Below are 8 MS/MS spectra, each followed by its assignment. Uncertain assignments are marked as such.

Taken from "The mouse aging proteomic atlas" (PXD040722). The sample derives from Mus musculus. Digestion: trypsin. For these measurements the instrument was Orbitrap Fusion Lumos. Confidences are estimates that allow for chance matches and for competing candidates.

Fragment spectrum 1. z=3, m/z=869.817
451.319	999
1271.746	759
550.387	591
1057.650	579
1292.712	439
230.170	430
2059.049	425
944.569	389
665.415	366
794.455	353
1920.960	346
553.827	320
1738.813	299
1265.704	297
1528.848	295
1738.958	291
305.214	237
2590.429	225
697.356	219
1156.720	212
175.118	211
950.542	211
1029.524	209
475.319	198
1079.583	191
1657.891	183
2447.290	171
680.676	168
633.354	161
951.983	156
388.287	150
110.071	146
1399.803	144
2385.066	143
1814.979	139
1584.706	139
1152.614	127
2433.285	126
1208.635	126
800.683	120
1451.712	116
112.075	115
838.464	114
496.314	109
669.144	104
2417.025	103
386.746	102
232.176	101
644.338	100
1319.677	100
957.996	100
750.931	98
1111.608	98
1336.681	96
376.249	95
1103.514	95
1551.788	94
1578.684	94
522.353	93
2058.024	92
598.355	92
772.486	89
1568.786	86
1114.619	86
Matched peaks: -
Likeliest peptide: not identified

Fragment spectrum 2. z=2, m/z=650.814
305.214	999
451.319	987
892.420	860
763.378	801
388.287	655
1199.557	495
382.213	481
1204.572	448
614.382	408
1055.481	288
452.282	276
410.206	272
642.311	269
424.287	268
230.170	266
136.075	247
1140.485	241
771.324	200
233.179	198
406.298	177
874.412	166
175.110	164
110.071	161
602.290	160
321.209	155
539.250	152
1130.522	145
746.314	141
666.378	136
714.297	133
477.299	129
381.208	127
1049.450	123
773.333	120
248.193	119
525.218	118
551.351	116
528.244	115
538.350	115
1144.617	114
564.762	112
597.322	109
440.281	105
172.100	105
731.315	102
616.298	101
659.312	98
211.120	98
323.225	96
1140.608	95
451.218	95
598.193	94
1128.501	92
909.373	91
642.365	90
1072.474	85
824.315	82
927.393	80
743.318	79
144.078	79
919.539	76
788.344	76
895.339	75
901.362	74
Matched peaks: -
Likeliest peptide: no confident match

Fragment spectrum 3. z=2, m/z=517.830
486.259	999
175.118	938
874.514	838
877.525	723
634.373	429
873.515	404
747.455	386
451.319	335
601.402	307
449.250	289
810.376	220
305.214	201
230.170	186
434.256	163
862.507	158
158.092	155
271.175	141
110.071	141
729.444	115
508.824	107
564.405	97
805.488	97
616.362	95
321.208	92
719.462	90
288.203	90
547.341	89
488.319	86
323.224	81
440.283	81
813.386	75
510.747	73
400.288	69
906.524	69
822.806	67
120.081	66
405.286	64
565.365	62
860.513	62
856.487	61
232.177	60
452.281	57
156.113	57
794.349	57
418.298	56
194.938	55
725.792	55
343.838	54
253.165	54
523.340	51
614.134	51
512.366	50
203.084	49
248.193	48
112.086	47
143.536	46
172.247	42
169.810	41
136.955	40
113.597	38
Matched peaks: -
Likeliest peptide: unassigned

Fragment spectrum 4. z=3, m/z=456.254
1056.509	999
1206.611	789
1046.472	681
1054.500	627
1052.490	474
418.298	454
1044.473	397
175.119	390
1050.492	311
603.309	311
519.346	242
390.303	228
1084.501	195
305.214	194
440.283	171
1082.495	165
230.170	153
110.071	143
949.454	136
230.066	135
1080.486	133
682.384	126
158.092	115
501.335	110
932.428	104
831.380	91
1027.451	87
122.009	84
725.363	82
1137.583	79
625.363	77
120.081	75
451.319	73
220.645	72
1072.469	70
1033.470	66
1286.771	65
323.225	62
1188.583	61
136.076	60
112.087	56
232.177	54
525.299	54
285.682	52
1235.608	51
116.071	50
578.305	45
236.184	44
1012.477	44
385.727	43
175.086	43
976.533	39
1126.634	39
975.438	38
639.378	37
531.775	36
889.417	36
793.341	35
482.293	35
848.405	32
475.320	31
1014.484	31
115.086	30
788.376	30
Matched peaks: -
Likeliest peptide: none found

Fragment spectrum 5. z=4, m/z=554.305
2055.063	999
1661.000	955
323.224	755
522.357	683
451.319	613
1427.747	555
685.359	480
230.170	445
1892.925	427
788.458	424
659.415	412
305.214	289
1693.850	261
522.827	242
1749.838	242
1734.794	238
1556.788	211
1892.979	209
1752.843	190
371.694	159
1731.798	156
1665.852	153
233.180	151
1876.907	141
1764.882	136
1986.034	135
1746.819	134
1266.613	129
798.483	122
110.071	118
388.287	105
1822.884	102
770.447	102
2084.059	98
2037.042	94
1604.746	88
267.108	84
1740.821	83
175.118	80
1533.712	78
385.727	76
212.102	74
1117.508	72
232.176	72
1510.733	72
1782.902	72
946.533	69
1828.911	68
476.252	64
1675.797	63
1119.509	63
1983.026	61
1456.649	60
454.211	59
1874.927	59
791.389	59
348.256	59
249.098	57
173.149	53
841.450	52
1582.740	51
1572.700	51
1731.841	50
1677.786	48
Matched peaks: -
Likeliest peptide: no peptide assigned

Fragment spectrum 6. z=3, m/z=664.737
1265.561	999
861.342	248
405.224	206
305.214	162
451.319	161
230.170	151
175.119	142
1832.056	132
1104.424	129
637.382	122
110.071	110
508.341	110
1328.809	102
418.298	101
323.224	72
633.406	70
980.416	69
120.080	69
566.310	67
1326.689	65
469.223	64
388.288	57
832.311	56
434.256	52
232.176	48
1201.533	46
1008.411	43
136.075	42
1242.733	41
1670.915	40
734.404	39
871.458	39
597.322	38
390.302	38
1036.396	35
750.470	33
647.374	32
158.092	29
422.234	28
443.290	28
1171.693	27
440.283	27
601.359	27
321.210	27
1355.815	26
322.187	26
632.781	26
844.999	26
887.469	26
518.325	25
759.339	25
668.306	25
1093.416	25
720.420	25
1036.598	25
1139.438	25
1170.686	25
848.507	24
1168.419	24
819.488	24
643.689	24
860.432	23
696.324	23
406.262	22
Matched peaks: 451.319 = y1, 637.382 = y3, 750.470 = y4, 434.256 = b1, 597.322 = b2, 1171.693 = b5, 1242.733 = b6, 1355.815 = b7, 406.262 = a1, 136.075 = imm Y, 305.214 = whole tag
Likeliest peptide: (tmtpro)-EYK(tmtpro)AAALDAK(tmtpro)
Estimated confidence: very likely, 85%
Could also be: n/a

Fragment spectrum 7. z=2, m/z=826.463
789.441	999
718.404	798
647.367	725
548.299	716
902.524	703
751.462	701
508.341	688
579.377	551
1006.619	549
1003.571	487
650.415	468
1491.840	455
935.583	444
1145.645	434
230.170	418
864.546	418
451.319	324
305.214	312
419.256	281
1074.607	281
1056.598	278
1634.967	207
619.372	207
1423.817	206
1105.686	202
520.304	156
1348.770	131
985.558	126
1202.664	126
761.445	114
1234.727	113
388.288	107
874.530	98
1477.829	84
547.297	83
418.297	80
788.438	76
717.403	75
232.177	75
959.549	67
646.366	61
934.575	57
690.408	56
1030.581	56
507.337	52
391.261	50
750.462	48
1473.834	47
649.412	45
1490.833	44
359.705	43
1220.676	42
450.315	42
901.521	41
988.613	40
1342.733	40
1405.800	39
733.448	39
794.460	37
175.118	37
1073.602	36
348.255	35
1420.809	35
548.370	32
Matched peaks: -
Likeliest peptide: no confident match

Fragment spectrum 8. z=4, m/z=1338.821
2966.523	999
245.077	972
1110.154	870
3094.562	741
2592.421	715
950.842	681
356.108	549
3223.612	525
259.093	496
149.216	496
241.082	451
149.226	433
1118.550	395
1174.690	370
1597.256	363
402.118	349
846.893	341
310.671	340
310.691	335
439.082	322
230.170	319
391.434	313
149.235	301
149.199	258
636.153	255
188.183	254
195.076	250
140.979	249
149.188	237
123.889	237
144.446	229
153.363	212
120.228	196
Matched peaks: -
Likeliest peptide: no reliable match